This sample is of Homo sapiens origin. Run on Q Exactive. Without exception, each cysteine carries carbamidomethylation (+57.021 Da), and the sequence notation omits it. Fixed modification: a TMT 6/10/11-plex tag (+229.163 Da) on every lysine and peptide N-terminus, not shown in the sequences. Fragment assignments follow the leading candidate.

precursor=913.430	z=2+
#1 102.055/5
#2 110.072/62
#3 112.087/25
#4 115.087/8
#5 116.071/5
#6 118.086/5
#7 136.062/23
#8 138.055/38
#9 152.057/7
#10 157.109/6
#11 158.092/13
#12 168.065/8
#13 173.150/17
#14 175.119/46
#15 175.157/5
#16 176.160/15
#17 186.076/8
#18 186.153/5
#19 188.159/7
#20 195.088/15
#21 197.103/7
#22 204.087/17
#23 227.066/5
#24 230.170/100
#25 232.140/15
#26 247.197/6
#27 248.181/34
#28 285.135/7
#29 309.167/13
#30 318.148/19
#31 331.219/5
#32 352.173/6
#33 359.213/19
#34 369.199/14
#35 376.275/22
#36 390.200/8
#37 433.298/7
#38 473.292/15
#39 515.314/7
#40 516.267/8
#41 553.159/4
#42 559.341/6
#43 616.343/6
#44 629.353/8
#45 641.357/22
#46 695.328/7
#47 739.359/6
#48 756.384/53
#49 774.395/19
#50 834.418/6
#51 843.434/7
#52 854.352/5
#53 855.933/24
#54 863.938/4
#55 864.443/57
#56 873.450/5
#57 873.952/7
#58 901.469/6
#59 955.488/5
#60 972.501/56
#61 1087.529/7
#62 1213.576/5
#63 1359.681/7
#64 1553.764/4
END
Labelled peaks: 230.170 (tag ion) | 110.072 (Imm-H) | 864.443 (p-H3PO4++) | 972.501 (y9+) | 756.384 (b5-H3PO4+) | 175.119 (y1+) | 112.087 (Imm-R-NH3) | 641.357 (b4-H3PO4+) | 359.213 (b1+) | 195.088 (HG internal) | 232.140 (y2+) | 369.199 (y3+) | 158.092 (y1-NH3+) | 516.267 (y4+) | 629.353 (y5+) | 285.135 (FH internal) | 515.314 (b2+) | 1087.529 (y10+) | 1359.681 (b11-H3PO4+) | 157.109 (y1-H2O+) | 352.173 (y3-NH3+) | 901.469 (y8+) | 1213.576 (y12-H3PO4+) | 102.055 (Imm-E) | 331.219 (a1+) | 1553.764 (b13-H3PO4+)
Best hit: ERGS[+79.9663]DASGQLFHGR
P(correct): 99%
Elemental formula: C70[13C]4H118N24[15N]O27P | Explained intensity: 58% | Bond coverage: 10 of 13 | Taxon: Homo sapiens | Neutral mass: 1824.845 Da | Stretches of unproven order: G3-S4, S7-Q9